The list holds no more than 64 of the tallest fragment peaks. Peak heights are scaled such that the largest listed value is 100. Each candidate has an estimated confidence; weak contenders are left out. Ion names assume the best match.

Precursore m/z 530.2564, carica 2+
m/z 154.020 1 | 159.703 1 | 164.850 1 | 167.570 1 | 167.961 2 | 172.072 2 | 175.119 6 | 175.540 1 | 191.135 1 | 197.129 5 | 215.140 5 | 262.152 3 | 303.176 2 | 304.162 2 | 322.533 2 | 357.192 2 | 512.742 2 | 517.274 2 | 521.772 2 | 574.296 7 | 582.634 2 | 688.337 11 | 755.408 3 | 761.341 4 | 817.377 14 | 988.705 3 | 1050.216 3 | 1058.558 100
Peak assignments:
175.119: y1
262.152: y2
517.274: y5
574.296: y6
688.337: y7
817.377: y8
215.140: a2
Best candidate: EIENGGPTSR (near certain)
Chemical formula: C42H70N14O18; Precursor mass error: -0.9 ppm; Share of listed intensity explained: 25%; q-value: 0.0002; Measured neutral mass: 1058.498 Da; Stretches of unproven order: E1-I2, G6-T8

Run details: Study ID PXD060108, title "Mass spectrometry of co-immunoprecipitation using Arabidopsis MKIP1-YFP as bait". Source organism: Arabidopsis thaliana. Sample conditions: strain: Col-0; extract: anti-YFP co-immunoprecipitate. The sample was digested using trypsin. Analysis was carried out on Q Exactive. The peak lists were processed by MaxQuant, which moves fragments of known charge to their 1+ m/z.